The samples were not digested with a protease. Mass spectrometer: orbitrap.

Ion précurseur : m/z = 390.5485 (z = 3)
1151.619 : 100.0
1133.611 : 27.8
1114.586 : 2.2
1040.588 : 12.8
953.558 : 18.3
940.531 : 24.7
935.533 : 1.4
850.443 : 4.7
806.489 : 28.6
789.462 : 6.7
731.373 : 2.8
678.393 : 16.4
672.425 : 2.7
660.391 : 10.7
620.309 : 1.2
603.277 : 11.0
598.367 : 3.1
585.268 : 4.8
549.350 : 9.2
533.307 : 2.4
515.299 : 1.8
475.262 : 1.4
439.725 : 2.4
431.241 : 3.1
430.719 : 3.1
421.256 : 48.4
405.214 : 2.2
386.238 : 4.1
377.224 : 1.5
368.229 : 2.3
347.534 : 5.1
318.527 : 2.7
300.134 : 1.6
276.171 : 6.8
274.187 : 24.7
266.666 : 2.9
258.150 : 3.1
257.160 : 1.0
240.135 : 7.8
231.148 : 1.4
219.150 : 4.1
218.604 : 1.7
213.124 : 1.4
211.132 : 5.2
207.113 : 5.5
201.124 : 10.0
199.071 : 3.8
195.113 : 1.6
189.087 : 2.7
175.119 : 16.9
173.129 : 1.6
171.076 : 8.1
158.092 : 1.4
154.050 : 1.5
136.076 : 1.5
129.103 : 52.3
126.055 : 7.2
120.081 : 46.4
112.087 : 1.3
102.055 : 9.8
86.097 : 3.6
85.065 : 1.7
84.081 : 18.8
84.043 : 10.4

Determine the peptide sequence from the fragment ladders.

From precursor m/z 390.5485 and charge 3+, the neutral mass comes to 1168.624 Da.

Series: y; read from: C-terminus; start: water plus a proton (19.018):
y1 175.119: +156.101 = R
y2 274.187: +99.068 = V
y3 421.256: +147.069 = F
y4 549.350: +128.094 = K
y5 678.393: +129.043 = E
y6 806.489: +128.096 = K
y7 953.558: +147.069 = F
y8 1040.588: +87.030 = S
MH+ - last y ion: 129.04 = E

matched_peptide = ESFKEKFVR; calculated_mass = 1168.624 Da.

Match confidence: near certain, 99%
Marked peaks: imm(E-18) at 84.043; imm(K-17) at 84.081; a1 at 102.055; imm(R-17) at 112.087; imm(F) at 120.081; y1-17 at 158.092; y1 at 175.119; a2 at 189.087; b2-18 at 199.071; y3^2 at 211.132; y2-17 at 257.160; y4-17^2 at 266.666; y2 at 274.187; internal-FK at 276.171; y7^3 at 318.527; y8^3 at 347.534; internal-KEK-18 at 368.229; internal-KEK at 386.238; internal-FKE at 405.214; y3 at 421.256; b7-18^2 at 439.725; internal-FKEK at 533.307; y4 at 549.350; b5-18 at 603.277; y5 at 678.393; b6-18 at 731.373; y6-17 at 789.462; y6 at 806.489; y7 at 953.558; y8 at 1040.588